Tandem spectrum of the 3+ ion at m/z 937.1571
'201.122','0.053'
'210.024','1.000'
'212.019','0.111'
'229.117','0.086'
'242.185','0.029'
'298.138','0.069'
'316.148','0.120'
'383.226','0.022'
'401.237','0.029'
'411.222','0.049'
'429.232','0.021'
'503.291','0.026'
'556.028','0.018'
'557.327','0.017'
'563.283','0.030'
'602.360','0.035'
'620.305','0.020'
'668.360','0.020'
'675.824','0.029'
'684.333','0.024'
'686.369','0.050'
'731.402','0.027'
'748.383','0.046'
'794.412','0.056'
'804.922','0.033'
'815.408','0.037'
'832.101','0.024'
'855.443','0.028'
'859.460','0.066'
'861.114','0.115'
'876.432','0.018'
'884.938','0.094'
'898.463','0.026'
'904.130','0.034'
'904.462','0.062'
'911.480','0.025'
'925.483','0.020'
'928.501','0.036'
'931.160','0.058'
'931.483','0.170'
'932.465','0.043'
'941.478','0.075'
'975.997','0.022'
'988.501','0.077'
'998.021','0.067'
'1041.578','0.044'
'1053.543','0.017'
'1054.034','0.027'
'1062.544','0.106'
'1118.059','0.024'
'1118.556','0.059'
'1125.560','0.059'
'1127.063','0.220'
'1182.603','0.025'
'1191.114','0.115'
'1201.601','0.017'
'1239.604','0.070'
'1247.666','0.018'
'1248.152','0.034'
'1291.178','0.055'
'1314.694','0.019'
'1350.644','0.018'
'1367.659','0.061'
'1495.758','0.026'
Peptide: VESLKEELIC(+57.02)LKQNHEQEVNTLR
Match probability: 0.50
Alternative assignments: VESLKEELLC(+57.02)LKQNHEQEVNTLR, probability 0.50
Neutral mass: 2808.449 Da
Annotation (top candidate):
mz,ion
503.291,y4
602.360,y5
731.402,y6
859.460,y7
988.501,y8
1125.560,y9
563.283,y9²⁺
1239.604,y10
620.305,y10²⁺
1367.659,y11
684.333,y11²⁺
1495.758,y12
748.383,y12²⁺
804.922,y13²⁺
884.938,y14²⁺
941.478,y15²⁺
998.021,y16²⁺
1062.544,y17²⁺
1127.063,y18²⁺
1191.114,y19²⁺
832.101,y20³⁺
1291.178,y21²⁺
861.114,y21³⁺
904.130,y22³⁺
229.117,b2
316.148,b3
429.232,b4
557.327,b5
686.369,b6
815.408,b7
928.501,b8
1041.578,b9
1201.601,b10
1314.694,b11
911.480,b15²⁺
975.997,b16²⁺
1350.644,y11-NH3
675.824,y11-NH3²⁺
876.432,y14-NH3²⁺
1053.543,y17-H2O²⁺
1054.034,y17-NH3²⁺
1118.059,y18-H2O²⁺
1118.556,y18-NH3²⁺
1182.603,y19-NH3²⁺
298.138,b3-H2O
411.222,b4-H2O
668.360,b6-H2O
201.122,a2
401.237,a4
931.483,precursor-NH3³⁺
242.185,internal LK
904.462,y22³⁺ isotope

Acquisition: Species in the dataset: Homo sapiens and Mus musculus. The proteins were cleaved with trypsin. Run on Q Exactive.